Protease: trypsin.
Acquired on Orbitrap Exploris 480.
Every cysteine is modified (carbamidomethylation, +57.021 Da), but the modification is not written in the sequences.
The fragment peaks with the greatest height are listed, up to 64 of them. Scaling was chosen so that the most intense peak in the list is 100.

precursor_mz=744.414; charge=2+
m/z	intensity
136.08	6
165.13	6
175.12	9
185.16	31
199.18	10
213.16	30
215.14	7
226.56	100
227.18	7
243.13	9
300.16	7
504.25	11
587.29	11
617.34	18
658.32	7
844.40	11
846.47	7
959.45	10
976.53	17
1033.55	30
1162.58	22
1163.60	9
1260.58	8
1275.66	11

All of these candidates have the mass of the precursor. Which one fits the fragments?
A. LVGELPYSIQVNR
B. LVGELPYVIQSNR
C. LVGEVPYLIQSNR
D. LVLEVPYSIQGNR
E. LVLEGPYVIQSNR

The answer is LVLEGPYVIQSNR, option E. Matched b and y ion counts: 4 for A, 6 for B, 5 for C, 5 for D and 8 for E.

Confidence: 99%
What each peak is:
136.08  immonium Y
175.12  y1
185.16  a2
213.16  b2
215.14  internal LE-CO
243.13  internal LE
300.16  internal LEG
504.25  y4
617.34  y5
976.53  y8
1033.55  y9
1162.58  y10
1275.66  y11